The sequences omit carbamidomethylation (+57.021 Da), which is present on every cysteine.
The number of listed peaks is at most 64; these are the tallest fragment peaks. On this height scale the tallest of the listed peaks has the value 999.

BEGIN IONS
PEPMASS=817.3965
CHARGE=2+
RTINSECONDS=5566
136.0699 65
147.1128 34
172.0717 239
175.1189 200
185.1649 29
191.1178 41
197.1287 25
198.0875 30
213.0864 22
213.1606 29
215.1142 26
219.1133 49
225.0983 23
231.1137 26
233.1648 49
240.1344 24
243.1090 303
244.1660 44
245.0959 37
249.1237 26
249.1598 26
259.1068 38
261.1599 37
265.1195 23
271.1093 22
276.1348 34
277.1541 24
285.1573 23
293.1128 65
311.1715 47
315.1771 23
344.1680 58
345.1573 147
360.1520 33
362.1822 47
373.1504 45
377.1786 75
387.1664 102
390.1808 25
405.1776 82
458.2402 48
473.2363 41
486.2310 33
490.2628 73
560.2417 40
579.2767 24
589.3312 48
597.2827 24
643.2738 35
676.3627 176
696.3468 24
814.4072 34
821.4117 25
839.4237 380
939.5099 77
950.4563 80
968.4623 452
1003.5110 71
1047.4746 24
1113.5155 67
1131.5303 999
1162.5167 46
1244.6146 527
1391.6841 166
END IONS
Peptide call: GNAFLYEYSVLSDR
Estimated probability: 0.99
Modifications: none
Precursor mass error: +0.0 ppm
Measured neutral mass: 1632.778 Da
Explained peaks: 172.0717 [b2]; 175.1189 [y1]; 185.1649 [int. VL-CO]; 191.1178 [int. AF-CO]; 213.1606 [int. VL]; 215.1142 [a3]; 219.1133 [int. AF]; 225.0983 [b3-H2O]; 233.1648 [int. FL-CO]; 243.1090 [b3]; 249.1598 [int. LY-CO]; 261.1599 [int. FL]; 265.1195 [int. YE-CO]; 277.1541 [int. LY]; 293.1128 [int. YE]; 360.1520 [y3-NH3]; 362.1822 [a4]; 373.1504 [b4-NH3]; 377.1786 [y3]; 390.1808 [b4]; 473.2363 [y4-NH3]; 486.2310 [b5-NH3]; 490.2628 [y4]; 589.3312 [y5]; 676.3627 [y6]; 696.3468 [y11^2+]; 821.4117 [y7-H2O]; 839.4237 [y7]; 950.4563 [y8-H2O]; 968.4623 [y8]; 1113.5155 [y9-H2O]; 1131.5303 [y9]; 1244.6146 [y10]; 1391.6841 [y11]

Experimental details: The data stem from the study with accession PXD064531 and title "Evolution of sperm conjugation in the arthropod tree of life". The sample: organism: Cuerna striata; material: spermatostyles (pooled from several males); extract: SDS-PAGE gel slice, in-gel tryptic digest; fraction: gel slice 2. The proteins underwent trypsin digestion. The peptides were measured on Orbitrap Fusion Lumos.